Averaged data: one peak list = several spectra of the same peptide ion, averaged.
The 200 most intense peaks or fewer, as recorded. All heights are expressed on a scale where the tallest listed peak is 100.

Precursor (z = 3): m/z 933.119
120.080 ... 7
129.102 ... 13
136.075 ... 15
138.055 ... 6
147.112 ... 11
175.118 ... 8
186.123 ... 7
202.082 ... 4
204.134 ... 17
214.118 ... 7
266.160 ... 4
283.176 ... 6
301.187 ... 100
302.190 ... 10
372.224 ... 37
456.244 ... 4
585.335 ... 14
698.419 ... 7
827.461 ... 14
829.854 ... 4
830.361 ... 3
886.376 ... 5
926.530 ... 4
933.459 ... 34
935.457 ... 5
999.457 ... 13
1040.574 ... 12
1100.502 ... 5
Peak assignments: {"147.112": "y1 +K", "204.134": "y2 +G", "301.187": "y3 +P", "372.224": "y4 +A", "585.335": "y6 +NV", "698.419": "y7 +I", "827.461": "y8 +E", "926.530": "y9 +V", "1040.574": "y10 +N", "266.160": "b2 +HK", "886.376": "b7", "999.457": "b8 +L", "1100.502": "b9 +T", "829.854": "b15(2+)", "129.102": "y1-H2O", "186.123": "y2-H2O", "283.176": "y3-H2O", "935.457": "b8-CH4SO", "202.082": "int NS", "214.118": "int VN", "456.244": "int NVEI", "302.190": "y3 M+1", "830.361": "b15(2+) M+1"}
Peptide call: HKEEM(+15.99)SQLTGQNSGDVNVEINVAPGK - 0.99
Modifications: oxidation on M5
Chemical formula: C115H189N35O44S
Calculated monoisotopic mass: 2796.3348 Da
Explained intensity: 82%
Taxon: Homo sapiens

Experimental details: Derived from Homo sapiens. Tandem mass spectra were obtained by HCD.